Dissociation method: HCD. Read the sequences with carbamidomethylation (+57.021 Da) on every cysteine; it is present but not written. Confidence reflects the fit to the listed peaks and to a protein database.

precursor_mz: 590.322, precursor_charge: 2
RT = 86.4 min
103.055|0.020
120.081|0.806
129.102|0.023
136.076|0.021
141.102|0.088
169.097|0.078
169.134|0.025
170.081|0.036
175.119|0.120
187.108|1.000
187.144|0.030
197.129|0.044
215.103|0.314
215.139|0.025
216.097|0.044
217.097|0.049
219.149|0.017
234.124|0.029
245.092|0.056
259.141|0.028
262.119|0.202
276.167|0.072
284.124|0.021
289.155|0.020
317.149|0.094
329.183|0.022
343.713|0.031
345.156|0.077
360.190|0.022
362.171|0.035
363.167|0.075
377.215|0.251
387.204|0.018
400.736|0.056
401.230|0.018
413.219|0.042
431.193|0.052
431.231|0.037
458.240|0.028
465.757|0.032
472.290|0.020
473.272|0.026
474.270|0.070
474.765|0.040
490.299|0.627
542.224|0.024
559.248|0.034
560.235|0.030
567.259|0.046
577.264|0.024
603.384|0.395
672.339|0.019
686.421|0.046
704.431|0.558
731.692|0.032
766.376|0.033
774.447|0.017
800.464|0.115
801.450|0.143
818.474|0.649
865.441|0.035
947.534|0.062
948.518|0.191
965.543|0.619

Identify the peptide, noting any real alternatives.
#1 N(+0.98)VFNTILTTR: 0.99

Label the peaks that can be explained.
120.081 (F immonium) | 175.119 (y1) | 187.108 (a2) | 187.144 (int. TI-CO) | 197.129 (int. TI-H2O) | 215.103 (b2) | 215.139 (int. TI) | 216.097 (int. NT) | 234.124 (int. FN-CO) | 259.141 (y2-NH3) | 262.119 (int. FN) | 276.167 (y2) | 329.183 (int. NTI) | 343.713 (y6-H2O++) | 345.156 (int. FNT-H2O) | 360.190 (y3-NH3) | 362.171 (b3) | 363.167 (int. FNT) | 377.215 (y3) | 400.736 (y7-H2O++) | 401.230 (y7-NH3++) | 472.290 (y4-H2O) | 473.272 (y4-NH3) | 474.270 (y8-H2O++) | 474.765 (y8-NH3++) | 490.299 (y4) | 559.248 (b5-H2O) | 560.235 (b5-NH3) | 577.264 (b5) | 603.384 (y5) | 672.339 (b6-H2O) | 686.421 (y6-H2O) | 704.431 (y6) | 800.464 (y7-H2O) | 801.450 (y7-NH3) | 818.474 (y7) | 947.534 (y8-H2O) | 948.518 (y8-NH3) | 965.543 (y8)